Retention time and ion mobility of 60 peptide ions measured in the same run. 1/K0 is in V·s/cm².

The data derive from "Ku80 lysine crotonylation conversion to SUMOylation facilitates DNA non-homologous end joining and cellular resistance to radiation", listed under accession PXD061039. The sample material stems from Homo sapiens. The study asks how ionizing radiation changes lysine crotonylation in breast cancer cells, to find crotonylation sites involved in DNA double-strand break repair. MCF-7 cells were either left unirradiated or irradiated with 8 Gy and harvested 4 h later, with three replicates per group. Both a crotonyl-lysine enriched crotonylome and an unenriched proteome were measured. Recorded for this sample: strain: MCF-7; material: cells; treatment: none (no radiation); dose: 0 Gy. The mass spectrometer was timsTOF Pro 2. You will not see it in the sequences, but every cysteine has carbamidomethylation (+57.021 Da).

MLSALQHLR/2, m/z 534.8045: 21.7 min, 1/K0 0.909
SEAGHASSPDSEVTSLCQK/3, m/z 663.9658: 12.6 min, 1/K0 0.869
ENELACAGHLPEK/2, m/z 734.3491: 14.7 min, 1/K0 1.061
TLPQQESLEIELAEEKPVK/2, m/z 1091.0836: 43.6 min, 1/K0 1.308
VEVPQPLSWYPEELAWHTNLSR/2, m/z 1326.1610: 76.8 min, 1/K0 1.347
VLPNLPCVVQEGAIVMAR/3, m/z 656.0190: 75.7 min, 1/K0 0.931
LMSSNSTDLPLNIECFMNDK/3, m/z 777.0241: 76.5 min, 1/K0 1.002
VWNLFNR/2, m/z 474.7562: 43.2 min, 1/K0 0.814
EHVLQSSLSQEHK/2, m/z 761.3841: 6.1 min, 1/K0 1.040
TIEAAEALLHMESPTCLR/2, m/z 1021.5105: 60.3 min, 1/K0 1.274
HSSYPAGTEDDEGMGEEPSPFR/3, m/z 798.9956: 28.8 min, 1/K0 0.885
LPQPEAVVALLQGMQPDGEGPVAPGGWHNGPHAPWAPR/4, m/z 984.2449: 79.2 min, 1/K0 1.068
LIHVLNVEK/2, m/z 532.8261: 20.6 min, 1/K0 0.920
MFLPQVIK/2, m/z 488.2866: 48.1 min, 1/K0 0.836
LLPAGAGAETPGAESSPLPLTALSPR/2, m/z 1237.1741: 66.3 min, 1/K0 1.343
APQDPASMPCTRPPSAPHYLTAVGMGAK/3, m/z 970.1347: 38.6 min, 1/K0 1.048
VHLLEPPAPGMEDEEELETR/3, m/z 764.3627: 45.2 min, 1/K0 0.930
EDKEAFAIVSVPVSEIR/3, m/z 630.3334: 57.1 min, 1/K0 0.886
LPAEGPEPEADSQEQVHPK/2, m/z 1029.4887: 13.2 min, 1/K0 1.158
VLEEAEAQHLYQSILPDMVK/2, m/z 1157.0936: 68.2 min, 1/K0 1.344
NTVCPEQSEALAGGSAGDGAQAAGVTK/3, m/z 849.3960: 25.4 min, 1/K0 1.128
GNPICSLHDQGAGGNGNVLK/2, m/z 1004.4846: 23.1 min, 1/K0 1.182
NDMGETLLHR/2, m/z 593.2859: 16.9 min, 1/K0 0.922
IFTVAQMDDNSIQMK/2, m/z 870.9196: 48.6 min, 1/K0 1.107
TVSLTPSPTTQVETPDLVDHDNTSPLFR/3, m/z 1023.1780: 60.8 min, 1/K0 1.074
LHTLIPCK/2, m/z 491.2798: 12.0 min, 1/K0 0.837
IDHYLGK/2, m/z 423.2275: 5.1 min, 1/K0 0.815
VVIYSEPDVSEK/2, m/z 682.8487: 24.7 min, 1/K0 0.985
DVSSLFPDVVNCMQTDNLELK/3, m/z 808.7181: 80.7 min, 1/K0 0.974
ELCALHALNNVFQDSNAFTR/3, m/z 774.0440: 67.7 min, 1/K0 0.936
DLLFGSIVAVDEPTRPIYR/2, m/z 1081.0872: 71.6 min, 1/K0 1.336
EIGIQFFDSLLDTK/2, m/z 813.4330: 83.5 min, 1/K0 1.094
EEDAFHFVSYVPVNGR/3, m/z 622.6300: 51.9 min, 1/K0 0.926
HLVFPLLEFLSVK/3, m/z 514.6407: 84.8 min, 1/K0 0.832
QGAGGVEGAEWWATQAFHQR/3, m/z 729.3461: 52.9 min, 1/K0 1.004
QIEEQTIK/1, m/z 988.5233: 6.9 min, 1/K0 1.093
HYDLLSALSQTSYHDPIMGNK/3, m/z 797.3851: 60.0 min, 1/K0 1.045
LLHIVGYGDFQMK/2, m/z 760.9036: 48.3 min, 1/K0 1.063
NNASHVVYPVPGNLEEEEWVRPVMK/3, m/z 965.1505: 53.6 min, 1/K0 1.059
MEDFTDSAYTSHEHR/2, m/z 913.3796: 11.8 min, 1/K0 1.161
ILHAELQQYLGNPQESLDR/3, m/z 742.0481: 47.4 min, 1/K0 0.900
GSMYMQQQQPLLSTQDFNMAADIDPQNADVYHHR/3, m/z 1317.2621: 63.2 min, 1/K0 1.163
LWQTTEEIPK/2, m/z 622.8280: 29.8 min, 1/K0 0.922
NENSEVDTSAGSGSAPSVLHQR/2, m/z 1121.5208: 15.5 min, 1/K0 1.200
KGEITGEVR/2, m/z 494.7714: 5.0 min, 1/K0 0.846
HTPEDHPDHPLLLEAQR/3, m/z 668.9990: 13.4 min, 1/K0 0.878
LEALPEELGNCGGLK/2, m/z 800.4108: 44.2 min, 1/K0 1.060
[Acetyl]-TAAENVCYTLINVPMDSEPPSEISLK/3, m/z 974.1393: 80.9 min, 1/K0 1.065
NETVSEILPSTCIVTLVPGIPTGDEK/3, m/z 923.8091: 80.4 min, 1/K0 1.012
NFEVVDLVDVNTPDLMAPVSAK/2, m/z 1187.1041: 81.0 min, 1/K0 1.294
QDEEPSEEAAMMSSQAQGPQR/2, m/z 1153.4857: 25.3 min, 1/K0 1.247
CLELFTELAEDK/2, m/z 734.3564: 63.5 min, 1/K0 1.028
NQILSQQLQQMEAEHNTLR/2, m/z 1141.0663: 41.0 min, 1/K0 1.289
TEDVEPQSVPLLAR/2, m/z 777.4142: 42.1 min, 1/K0 1.049
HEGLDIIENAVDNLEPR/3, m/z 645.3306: 69.0 min, 1/K0 0.902
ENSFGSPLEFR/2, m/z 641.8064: 41.9 min, 1/K0 0.956
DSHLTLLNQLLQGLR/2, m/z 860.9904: 81.2 min, 1/K0 1.102
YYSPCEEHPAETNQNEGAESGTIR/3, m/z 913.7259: 15.1 min, 1/K0 0.978
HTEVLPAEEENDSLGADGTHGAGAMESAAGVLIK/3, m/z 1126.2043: 51.2 min, 1/K0 1.129
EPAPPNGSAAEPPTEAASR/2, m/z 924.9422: 14.0 min, 1/K0 1.106